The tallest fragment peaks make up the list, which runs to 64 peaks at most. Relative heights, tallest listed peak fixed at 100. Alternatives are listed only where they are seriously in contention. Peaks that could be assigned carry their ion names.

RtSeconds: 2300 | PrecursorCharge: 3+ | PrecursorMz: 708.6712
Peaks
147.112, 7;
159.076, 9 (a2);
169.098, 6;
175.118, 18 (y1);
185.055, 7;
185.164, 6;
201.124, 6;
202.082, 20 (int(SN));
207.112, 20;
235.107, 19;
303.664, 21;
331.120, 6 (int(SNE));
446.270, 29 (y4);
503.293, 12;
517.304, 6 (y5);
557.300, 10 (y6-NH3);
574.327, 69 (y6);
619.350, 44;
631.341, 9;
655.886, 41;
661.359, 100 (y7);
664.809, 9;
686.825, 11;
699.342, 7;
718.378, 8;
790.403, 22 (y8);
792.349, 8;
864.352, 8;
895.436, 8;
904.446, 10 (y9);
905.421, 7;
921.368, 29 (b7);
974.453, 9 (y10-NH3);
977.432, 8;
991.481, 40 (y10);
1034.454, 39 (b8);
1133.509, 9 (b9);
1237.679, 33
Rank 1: GETYH[Carbamidomethyl]FELVSNESGAGITR (25%); alternatively [Carbamidomethyl]-GETYHFELVSNESGAGITR (20%); alternatively GE[Carbamidomethyl]TYHFELVSNESGAGITR (15%); alternatively GETYHFE[Carbamidomethyl]LVSNESGAGITR (15%); alternatively other (25%)
The fragments leave the site open.

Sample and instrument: The sample comes from Burkholderia sp. H5.7(2011). Sample conditions: strain: SRS-46; genome: SAMN08567954; material: cells; treatment: uranyl nitrate; dose: 1000 µM uranium; time: 1 day; medium: 4 M medium with 0.04% yeast extract. The proteins were cleaved with trypsin. The mass spectrometer was Q Exactive.